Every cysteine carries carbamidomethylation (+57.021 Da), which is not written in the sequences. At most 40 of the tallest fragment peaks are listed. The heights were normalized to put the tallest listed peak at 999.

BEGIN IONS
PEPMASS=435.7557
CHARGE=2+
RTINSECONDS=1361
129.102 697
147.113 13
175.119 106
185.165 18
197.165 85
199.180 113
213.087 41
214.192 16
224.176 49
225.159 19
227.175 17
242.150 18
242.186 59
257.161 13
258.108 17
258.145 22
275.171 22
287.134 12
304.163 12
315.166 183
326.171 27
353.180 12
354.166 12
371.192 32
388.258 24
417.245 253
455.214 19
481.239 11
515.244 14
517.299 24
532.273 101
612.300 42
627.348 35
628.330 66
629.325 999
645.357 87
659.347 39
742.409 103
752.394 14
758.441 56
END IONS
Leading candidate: KLPDIER (confidence 0.99)
Modified residues: none; Share of listed intensity explained: 59%; Bonds covered: 6 of 6; Residues the ladder does not order: none
Identified fragments:
- y1, 175.119
- internal-PD, 213.087
- a2, 214.192
- b2-H2O, 224.176
- b2-NH3, 225.159
- b2, 242.186
- b5-H2O++, 275.171
- y2-NH3, 287.134
- y2, 304.163
- y5++, 315.166
- internal-LPD, 326.171
- y3, 417.245
- internal-PDIE, 455.214
- y4-NH3, 515.244
- y4, 532.273
- y5-NH3, 612.300
- y5, 629.325
- y6, 742.409
Probably co-isolated: IIQELQK/2 at m/z 436.27, with y1 147.113, b2 227.175, y3 388.258, y4 517.299, y5 645.357, y6 758.441

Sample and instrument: Experimental condition: run type: standard. These are HCD spectra. These are synthetic peptides, not a digest.